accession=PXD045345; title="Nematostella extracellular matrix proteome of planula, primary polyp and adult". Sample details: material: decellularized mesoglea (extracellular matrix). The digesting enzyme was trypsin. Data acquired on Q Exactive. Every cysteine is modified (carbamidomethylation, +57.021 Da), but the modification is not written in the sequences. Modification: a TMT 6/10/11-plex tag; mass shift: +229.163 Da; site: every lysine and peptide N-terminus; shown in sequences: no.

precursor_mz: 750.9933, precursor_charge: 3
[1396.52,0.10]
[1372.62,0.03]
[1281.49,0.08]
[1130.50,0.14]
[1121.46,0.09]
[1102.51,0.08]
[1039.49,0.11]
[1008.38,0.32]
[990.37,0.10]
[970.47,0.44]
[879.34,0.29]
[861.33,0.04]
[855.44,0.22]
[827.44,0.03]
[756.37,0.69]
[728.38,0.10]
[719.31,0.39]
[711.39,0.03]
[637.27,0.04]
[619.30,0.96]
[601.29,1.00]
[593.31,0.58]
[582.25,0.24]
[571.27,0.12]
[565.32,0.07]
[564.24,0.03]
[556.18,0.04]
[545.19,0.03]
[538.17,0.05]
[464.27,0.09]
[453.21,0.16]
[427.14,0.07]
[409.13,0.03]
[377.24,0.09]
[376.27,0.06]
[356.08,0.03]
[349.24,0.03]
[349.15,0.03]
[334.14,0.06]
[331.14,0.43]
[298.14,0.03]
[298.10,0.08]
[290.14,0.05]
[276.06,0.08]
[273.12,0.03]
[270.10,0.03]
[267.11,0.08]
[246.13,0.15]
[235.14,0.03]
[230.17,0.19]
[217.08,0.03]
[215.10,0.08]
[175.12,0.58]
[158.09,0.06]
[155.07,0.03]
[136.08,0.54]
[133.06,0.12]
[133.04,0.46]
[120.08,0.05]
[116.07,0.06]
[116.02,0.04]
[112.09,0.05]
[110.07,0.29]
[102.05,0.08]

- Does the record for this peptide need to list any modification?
  Nope.

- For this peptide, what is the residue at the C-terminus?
  Arginine, i.e. R.

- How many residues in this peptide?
  Length: 15 residues.

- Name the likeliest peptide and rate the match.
  FSEYVDCIECHEYDR
Assignment confidence: very strong, 99%

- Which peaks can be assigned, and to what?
  imm E = 102.05, imm H = 110.07, imm R-NH3 = 112.09, imm F = 120.08, imm C(cam) = 133.04, imm Y = 136.08, y1-NH3 = 158.09, y1 = 175.12, VD internal = 215.10, SE internal = 217.08, cleaved tag = 230.17, HE internal = 267.11, CH-CO internal = 270.10, y2-NH3 = 273.12, DC internal = 276.06, y2 = 290.14, CH internal = 298.10, a1 = 349.24, b1 = 377.24, ECH-H2O internal = 409.13, ECH internal = 427.14, y3 = 453.21, b2 = 464.27, HEYD internal = 545.19, ECHE internal = 556.18, y4-H2O = 564.24, a3 = 565.32, y4 = 582.25, b3 = 593.31, y5 = 719.31, a4 = 728.38, b4 = 756.37, a5 = 827.44, b5 = 855.44, y6-H2O = 861.33, y6 = 879.34, b6 = 970.47, y7-H2O = 990.37, y7 = 1008.38, a7 = 1102.51, y8 = 1121.46, b7 = 1130.50, y9 = 1281.49, b9 = 1372.62, y10 = 1396.52

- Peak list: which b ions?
  b1, b2, b3, b4, b5, b6, b7 and b9.

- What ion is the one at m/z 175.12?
  The signal at m/z 175.12 corresponds to y1, namely the last residue (R), charge 1+.